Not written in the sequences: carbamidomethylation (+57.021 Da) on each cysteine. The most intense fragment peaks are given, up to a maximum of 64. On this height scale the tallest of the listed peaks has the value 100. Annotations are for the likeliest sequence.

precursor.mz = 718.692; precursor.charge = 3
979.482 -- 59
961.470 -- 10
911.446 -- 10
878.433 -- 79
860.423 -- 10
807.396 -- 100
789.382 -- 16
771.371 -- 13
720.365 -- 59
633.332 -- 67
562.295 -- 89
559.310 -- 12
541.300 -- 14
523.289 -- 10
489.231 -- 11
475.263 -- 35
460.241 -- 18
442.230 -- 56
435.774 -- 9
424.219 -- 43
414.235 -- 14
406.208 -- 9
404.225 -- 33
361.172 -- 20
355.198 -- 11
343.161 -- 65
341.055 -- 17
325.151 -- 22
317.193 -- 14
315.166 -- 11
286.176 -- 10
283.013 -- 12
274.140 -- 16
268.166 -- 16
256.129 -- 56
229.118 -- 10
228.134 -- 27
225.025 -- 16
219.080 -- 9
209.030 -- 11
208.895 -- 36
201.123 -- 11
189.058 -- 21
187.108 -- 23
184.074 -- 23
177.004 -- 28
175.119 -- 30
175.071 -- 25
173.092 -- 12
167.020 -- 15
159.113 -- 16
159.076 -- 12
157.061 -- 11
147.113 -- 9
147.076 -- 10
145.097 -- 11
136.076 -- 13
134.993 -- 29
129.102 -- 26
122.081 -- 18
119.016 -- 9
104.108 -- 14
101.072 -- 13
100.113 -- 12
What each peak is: imm Q 101.072; int. TA-28 145.097; a2 147.076; b2-18 157.061; int. AS 159.076; int. SV-28 159.113; int. TA 173.092; b2 175.071; y1 175.119; int. SV 187.108; int. VQ 228.134; b3-18 256.129; int. VSV-18 268.166; b3 274.140; int. VSV 286.176; int. VQS 315.166; y3 317.193; b4-18 343.161; b4 361.172; y4 404.225; int. SVVQ 414.235; b5-18 442.230; b5 460.241; y5 475.263; b6-18 541.300; b6 559.310; y6 562.295; y7 633.332; y8 720.365; y9-18 789.382; y9 807.396; y10-18 860.423; y10 878.433; y11-18 961.470; y11 979.482
Interpretation: SSVSVVQSSSNLTASSASASAAR
Match confidence: 0.99
Other candidates: -
PTMs: none
Calculated monoisotopic mass: 2153.0560 Da
Explained intensity: 69%
Backbone bonds with an ion: 15 of 22
Observed mass: 2153.054 Da

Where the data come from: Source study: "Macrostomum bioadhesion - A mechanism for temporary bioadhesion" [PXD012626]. The analysed material came from Macrostomum lignano. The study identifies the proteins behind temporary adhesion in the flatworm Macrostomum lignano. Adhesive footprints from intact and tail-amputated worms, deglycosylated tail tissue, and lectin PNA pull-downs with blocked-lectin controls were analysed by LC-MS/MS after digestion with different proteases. Sample conditions: strain: DV1. Enzyme used for proteolysis: trypsin. Fragmentation by HCD; spectra measured on Q Exactive.